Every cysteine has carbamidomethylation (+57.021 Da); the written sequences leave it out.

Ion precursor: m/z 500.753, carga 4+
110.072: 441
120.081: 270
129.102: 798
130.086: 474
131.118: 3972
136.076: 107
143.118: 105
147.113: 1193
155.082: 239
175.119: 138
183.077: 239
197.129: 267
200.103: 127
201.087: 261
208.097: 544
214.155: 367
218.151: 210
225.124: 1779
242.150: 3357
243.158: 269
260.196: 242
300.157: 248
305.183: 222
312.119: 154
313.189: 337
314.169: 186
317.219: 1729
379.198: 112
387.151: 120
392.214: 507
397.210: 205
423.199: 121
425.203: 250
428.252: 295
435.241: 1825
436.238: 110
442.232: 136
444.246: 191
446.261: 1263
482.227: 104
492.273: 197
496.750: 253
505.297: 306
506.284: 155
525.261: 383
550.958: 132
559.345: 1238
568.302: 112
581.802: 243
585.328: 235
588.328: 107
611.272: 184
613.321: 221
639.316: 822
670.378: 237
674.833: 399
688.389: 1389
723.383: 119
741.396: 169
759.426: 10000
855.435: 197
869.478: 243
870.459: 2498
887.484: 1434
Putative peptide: DGLHGIQRGDIDAM(+15.99)ISSAK (strong, 90%)
PTMs: oxidation on M14; Formula: C82H138N26O30S; Monoisotopic mass: 1998.9793 Da; Cleavages seen: 10 of 18; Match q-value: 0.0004; Source protein: Laminin subunit alpha-3 (LAMA3, Q16787); Observed mass: 1998.983 Da; Stretches of unproven order: D1-H4, G5-D10
Fragment ions:
m/z 110.072: imm(H)
m/z 129.102: y1-H2O
m/z 130.086: y1-NH3
m/z 147.113: y1
m/z 218.151: y2
m/z 305.183: y3
m/z 392.214: y4
m/z 423.199: b4
m/z 505.297: y5
m/z 525.261: b10^2
m/z 581.802: b11^2
m/z 639.316: b12^2
m/z 674.833: b13^2
m/z 887.484: y9-CH4SO

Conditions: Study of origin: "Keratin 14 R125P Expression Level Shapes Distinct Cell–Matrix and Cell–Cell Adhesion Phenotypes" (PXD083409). Sample source (organism): Homo sapiens. Digested with trypsin. The instrument in this experiment was Q Exactive HF.